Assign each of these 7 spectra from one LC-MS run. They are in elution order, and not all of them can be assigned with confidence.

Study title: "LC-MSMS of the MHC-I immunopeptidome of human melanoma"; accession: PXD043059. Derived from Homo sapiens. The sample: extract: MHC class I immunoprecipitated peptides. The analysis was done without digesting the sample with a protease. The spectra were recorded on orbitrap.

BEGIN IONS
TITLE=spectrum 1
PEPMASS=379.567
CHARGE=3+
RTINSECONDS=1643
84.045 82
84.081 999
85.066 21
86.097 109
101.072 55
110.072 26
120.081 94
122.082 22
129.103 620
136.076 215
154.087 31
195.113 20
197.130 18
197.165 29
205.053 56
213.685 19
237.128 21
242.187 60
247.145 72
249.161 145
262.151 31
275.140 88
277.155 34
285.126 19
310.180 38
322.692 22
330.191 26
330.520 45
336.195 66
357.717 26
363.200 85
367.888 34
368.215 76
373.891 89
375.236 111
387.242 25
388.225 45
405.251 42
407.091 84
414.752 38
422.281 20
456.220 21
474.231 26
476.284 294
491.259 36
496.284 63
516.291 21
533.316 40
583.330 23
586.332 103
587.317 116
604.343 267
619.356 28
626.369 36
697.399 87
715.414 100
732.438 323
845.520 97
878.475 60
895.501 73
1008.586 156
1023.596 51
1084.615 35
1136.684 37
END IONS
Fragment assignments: 375.236 y3+, 476.284 y4+, 604.343 y5+, 732.438 y6+, 845.520 y7+, 1008.586 y8+, 405.251 b3+, 586.332 y5-H2O+, 587.317 y5-NH3+, 715.414 y6-NH3+, 357.717 y6-H2O++, 414.752 y7-NH3++, 496.284 y8-NH3++, 275.140 b2-NH3+, 387.242 b3-H2O+, 388.225 b3-NH3+, 322.692 b5-NH3++, 373.891 parent-NH3+++, 1136.684 parent+, 84.045 immonium Q-NH3, 84.081 immonium K-NH3, 86.097 immonium L/I, 101.072 immonium Q, 136.076 immonium Y
Interpretation: KYLKQTSRI [0.99]
Explained intensity: 60% | Species: Homo sapiens | Observed mass: 1135.679 Da

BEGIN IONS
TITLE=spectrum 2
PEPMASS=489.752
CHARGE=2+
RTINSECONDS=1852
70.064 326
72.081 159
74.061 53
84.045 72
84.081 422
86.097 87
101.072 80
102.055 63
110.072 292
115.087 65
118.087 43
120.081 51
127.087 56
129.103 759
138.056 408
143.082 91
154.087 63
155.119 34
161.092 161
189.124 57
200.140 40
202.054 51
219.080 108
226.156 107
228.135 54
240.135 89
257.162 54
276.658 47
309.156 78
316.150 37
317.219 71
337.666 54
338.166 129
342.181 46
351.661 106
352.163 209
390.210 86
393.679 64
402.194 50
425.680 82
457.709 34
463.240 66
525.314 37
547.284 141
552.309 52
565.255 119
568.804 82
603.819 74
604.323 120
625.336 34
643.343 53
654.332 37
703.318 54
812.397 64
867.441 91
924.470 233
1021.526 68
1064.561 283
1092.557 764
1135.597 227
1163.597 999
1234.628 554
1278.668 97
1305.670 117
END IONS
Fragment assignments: 118.087 y1+, 189.124 y2+, 317.219 y3+, 219.080 b2+, 72.081 immonium V, 84.045 immonium E-H2O, 84.081 immonium K-NH3, 101.072 immonium Q, 102.055 immonium E
Interpretation: AM(+15.99)SEVQKAV [0.90]
Explained intensity: 12% | Species: Homo sapiens | Observed mass: 977.489 Da

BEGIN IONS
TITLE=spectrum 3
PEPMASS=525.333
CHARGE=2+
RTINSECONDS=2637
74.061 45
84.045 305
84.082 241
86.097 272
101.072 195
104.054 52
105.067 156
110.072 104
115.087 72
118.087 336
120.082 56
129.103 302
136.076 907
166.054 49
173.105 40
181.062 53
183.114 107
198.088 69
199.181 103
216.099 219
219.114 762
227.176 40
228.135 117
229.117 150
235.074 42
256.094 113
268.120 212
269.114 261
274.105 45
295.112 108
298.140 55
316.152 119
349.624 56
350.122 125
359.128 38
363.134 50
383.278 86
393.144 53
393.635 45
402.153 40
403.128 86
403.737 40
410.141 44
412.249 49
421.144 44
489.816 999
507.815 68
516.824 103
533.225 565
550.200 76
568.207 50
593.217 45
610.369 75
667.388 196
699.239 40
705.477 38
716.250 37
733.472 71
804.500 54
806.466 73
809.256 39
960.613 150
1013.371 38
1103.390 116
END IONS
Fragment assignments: 610.369 y6+, 667.388 y7+, 412.249 y8++, 227.176 b2+, 383.278 b3+, 733.472 b7+, 804.500 b8+, 960.613 b9+, 806.466 y8-NH3+, 403.737 y8-NH3++, 199.181 a2+, 705.477 a7+, 516.824 parent-NH3++, 86.097 immonium L/I
Interpretation: LLRGPPVARA [0.90]
Explained intensity: 15% | Species: Homo sapiens | Observed mass: 1048.651 Da

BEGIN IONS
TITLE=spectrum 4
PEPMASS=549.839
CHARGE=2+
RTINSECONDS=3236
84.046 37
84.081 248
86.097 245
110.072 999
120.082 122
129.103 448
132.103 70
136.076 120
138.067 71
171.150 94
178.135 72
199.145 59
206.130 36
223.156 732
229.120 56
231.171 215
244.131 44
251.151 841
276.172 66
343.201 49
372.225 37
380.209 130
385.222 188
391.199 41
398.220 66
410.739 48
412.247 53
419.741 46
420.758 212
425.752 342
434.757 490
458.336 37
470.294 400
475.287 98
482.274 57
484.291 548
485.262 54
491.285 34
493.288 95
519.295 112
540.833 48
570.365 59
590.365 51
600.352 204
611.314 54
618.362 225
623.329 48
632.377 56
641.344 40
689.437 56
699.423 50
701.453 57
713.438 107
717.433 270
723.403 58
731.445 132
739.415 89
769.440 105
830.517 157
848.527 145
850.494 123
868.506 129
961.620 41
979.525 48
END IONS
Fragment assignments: 132.103 y1+, 231.171 y2+, 458.336 y4+, 701.453 y6+, 848.527 y7+, 961.620 y8+, 251.151 b2+, 398.220 b3+, 641.344 b5+, 769.440 b6+, 385.222 b6++, 868.506 b7+, 434.757 b7++, 484.291 b8++, 830.517 y7-H2O+, 380.209 b3-H2O+, 623.329 b5-H2O+, 850.494 b7-H2O+, 425.752 b7-H2O++, 475.287 b8-H2O++, 223.156 a2+, 540.833 parent-H2O++, 171.150 internal VV-CO, 199.145 internal VV, 244.131 internal KD, 276.172 internal FK, 343.201 internal DKV, 372.225 internal KDK, 391.199 internal FKD, 519.295 internal FKDK, 84.081 immonium K-NH3, 86.097 immonium L/I, 110.072 immonium H, 120.082 immonium F
Interpretation: HLFKDKVVL [0.50]; alternatively HIFKDKVVL [0.50]
Leucine and isoleucine cannot be told apart here.
Observed mass: 1097.663 Da

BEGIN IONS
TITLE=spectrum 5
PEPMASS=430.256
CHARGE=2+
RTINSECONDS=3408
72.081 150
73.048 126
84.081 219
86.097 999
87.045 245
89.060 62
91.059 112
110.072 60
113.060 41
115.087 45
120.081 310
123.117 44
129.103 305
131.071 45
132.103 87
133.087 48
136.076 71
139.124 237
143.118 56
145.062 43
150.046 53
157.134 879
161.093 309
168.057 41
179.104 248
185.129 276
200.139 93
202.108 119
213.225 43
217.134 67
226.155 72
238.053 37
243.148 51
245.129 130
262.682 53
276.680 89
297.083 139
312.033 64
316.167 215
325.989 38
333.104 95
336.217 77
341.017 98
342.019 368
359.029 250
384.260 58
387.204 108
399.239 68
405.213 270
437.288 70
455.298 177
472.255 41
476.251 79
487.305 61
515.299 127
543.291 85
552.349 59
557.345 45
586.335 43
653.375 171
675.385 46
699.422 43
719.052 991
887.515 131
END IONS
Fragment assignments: 161.093 y2+, 405.213 y4+, 476.251 y5+, 675.385 y7+, 185.129 b2+, 384.260 b4+, 455.298 b5+, 552.349 b6+, 276.680 b6++, 699.422 b7+, 387.204 y4-H2O+, 437.288 b5-H2O+, 157.134 a2+, 316.167 internal APF, 84.081 immonium K-NH3, 86.097 immonium L/I, 120.081 immonium F
Interpretation: ALAKAPFAA [0.99]
Explained intensity: 43% | Species: Homo sapiens | Observed mass: 858.497 Da

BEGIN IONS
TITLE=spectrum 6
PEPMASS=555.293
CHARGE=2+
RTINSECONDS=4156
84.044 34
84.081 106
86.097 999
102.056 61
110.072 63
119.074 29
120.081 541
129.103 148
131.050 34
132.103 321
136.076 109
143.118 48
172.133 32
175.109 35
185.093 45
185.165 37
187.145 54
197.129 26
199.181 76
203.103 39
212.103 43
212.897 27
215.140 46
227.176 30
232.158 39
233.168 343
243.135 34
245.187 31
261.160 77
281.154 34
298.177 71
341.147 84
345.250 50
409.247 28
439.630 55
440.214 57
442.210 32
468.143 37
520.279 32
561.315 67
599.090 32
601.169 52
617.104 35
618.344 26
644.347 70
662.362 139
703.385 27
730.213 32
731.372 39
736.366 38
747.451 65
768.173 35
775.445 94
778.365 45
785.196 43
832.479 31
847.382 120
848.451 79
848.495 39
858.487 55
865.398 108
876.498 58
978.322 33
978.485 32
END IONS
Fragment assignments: 132.103 y1+, 245.187 y2+, 520.279 b4+, 778.365 b6+, 865.398 b7+, 978.485 b8+, 227.176 y2-H2O+, 847.382 b7-H2O+, 84.044 immonium E-H2O, 84.081 immonium K-NH3, 86.097 immonium L/I, 102.056 immonium E, 136.076 immonium Y
Interpretation: KLYDEESLL [0.98]
Explained intensity: 38% | Species: Homo sapiens | Observed mass: 1108.571 Da

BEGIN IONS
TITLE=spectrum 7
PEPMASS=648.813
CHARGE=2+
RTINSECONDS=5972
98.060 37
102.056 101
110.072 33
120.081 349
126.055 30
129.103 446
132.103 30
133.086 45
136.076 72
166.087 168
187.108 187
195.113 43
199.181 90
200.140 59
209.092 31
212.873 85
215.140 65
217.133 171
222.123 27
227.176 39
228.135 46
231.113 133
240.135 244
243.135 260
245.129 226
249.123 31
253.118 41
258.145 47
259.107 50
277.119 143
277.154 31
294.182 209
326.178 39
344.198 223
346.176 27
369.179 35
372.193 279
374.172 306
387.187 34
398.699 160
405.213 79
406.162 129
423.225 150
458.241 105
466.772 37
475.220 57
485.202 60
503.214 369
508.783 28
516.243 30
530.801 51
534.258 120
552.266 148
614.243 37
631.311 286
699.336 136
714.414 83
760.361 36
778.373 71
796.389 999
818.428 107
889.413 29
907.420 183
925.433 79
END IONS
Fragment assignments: 166.087 y1+, 294.182 y2+, 423.225 y3+, 552.266 y4+, 699.336 y5+, 796.389 y6+, 398.699 y6++, 925.433 y7+, 259.107 b2+, 372.193 b3+, 277.154 y2-NH3+, 405.213 y3-H2O+, 534.258 y4-H2O+, 778.373 y6-H2O+, 907.420 y7-H2O+, 231.113 a2+, 344.198 a3+, 215.140 internal IE-CO, 217.133 internal PF-CO, 240.135 internal EK-H2O, 243.135 internal IE, 245.129 internal PF, 249.123 internal FE-CO, 258.145 internal EK, 277.119 internal FE, 369.179 internal EEK-H2O, 374.172 internal EPF, 387.187 internal EEK, 406.162 internal FEE, 503.214 internal EPFE, 631.311 internal PFEEK, 102.056 immonium E, 120.081 immonium F
Interpretation: (-17.03)-QFIEPFEEKF [0.99]
Explained intensity: 74% | Species: Homo sapiens | Observed mass: 1295.611 Da